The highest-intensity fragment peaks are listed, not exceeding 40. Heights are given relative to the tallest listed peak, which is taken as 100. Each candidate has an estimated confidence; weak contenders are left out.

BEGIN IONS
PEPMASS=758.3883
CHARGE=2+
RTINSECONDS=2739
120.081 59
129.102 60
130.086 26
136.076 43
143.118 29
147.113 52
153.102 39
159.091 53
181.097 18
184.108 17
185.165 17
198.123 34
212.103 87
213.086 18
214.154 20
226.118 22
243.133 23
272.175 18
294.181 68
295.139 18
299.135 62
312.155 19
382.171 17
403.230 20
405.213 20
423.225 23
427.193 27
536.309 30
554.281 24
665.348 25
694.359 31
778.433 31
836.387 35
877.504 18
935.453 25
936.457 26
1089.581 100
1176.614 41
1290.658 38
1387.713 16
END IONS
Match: [Carbamidomethyl]-APNSPDVLEIEFK - 0.80
Ion assignments:
ion	m/z
y9	1089.581
int(PN)	212.103
y2	294.181
int(PNS)	299.135
y1-H2O	129.102
imm. F	120.081
y1	147.113
y10	1176.614
y11	1290.658
a2	198.123
y6	778.433
y12 2+	694.359
y4	536.309
b4	427.193
y1-NH3	130.086
y5	665.348
int(PDVLE)	554.281
int(LE)	243.133
y3	423.225
b2	226.118
y3-H2O	405.213
int(PDV)	312.155
int(PD)	213.086
y7	877.504
int(PN-CO)	184.108
y12	1387.713

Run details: Recorded for this sample: material: liver. Enzymatic digestion was performed using trypsin. Frag. method: HCD.